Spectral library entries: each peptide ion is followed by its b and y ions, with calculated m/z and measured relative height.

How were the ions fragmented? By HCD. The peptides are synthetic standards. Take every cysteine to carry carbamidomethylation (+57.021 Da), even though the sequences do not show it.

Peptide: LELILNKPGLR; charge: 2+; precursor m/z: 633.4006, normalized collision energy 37
175.119 100 <y1>
243.134 999 <b2>
342.711 20 <y6^2>
345.224 20 <y3>
356.218 430 <b3>
399.253 80 <y7^2>
442.277 430 <y4>
455.795 50 <y8^2>
469.302 60 <b4>
512.337 50 <y9^2>
570.372 150 <y5>
576.859 20 <y10^2>
684.415 470 <y6>
797.499 779 <y7>
910.583 320 <y8>
1023.667 220 <y9>
1152.710 40 <y10>

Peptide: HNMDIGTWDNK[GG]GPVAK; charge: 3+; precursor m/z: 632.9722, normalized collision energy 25
147.113 440 <y1>
159.113 110 <y3^2>
218.150 549 <y2>
252.109 280 <b2>
357.219 160 <y6^2>
414.271 150 <y4>
471.293 999 <y5>
471.754 190 <y8^2>
498.177 410 <b4>
564.793 500 <y9^2>
611.261 460 <b5>
643.828 110 <y11^2>
668.282 410 <b6>
700.370 130 <y12^2>
713.430 330 <y6>
713.812 360 <b11^2>
742.323 240 <b12^2>
769.330 889 <b7>
823.404 230 <y14^2>
827.473 370 <y7>
840.383 190 <b14^2>
880.425 260 <y15^2>
942.500 709 <y8>
955.409 250 <b8>
1070.436 230 <b9>
1128.580 200 <y9>

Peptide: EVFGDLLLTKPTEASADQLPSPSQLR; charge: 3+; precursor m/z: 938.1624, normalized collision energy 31
175.119 40 <y1>
229.118 50 <b2>
288.203 20 <y2>
300.677 40 <y5^2>
392.719 50 <y7^2>
433.208 20 <b4>
548.235 30 <b5>
600.346 130 <y5>
661.319 50 <b6>
687.378 60 <y6>
774.403 60 <b7>
784.431 999 <y7>
887.487 30 <b8>
897.515 80 <y8>
912.976 20 <y17^2>
1020.042 20 <y19^2>
1025.574 40 <y9>
1140.601 50 <y10>
1211.638 20 <y11>
1369.707 20 <y13>

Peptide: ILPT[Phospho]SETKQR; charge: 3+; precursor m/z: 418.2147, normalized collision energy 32
175.119 999 <y1>
216.140 50 <y3^2>
227.175 450 <b2>
266.664 140 <y4^2>
303.178 380 <y2>
331.185 50 <y5^2>
374.701 170 <y6^2>
431.272 280 <y3>
513.734 120 <y8^2>
532.320 679 <y4>
570.276 60 <y9^2>
661.363 310 <y5>
748.395 649 <y6>

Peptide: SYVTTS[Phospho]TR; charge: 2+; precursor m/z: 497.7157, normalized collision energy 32
175.119 100 <y1>
251.103 999 <b2>
276.167 210 <y2>
350.171 90 <b3>
372.668 20 <y6^2>
443.165 60 <y3>
451.219 20 <b4>
544.213 70 <y4>
645.260 470 <y5>
744.329 330 <y6>

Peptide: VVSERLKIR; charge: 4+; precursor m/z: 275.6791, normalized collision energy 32
175.119 779 <y1>
265.195 10 <y4^2>
272.180 20 <y6^3>
288.203 330 <y2>
343.245 190 <y5^2>
407.767 150 <y6^2>
416.298 220 <y3>
451.283 999 <y7^2>
529.382 290 <y4>

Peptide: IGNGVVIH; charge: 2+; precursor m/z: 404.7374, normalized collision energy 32
156.077 999 <y1>
171.113 200 <b2>
269.161 619 <y2>
285.156 20 <b3>
342.177 30 <b4>
368.229 340 <y3>
441.246 40 <b5>
467.298 40 <y4>
524.319 120 <y5>
540.314 50 <b6>
638.362 80 <y6>
695.383 390 <y7>

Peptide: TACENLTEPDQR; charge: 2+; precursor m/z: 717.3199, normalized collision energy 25
173.092 70 <b2>
175.119 40 <y1>
303.178 260 <y2>
333.123 90 <b3>
418.204 20 <y3>
462.165 80 <b4>
515.257 999 <y4>
576.208 70 <b5>
631.278 330 <y10^2>
644.300 350 <y5>
666.796 20 <y11^2>
689.292 160 <b6>
745.348 749 <y6>
790.340 50 <b7>
858.432 180 <y7>
919.383 100 <b8>
972.474 240 <y8>
1101.517 160 <y9>
1261.548 80 <y10>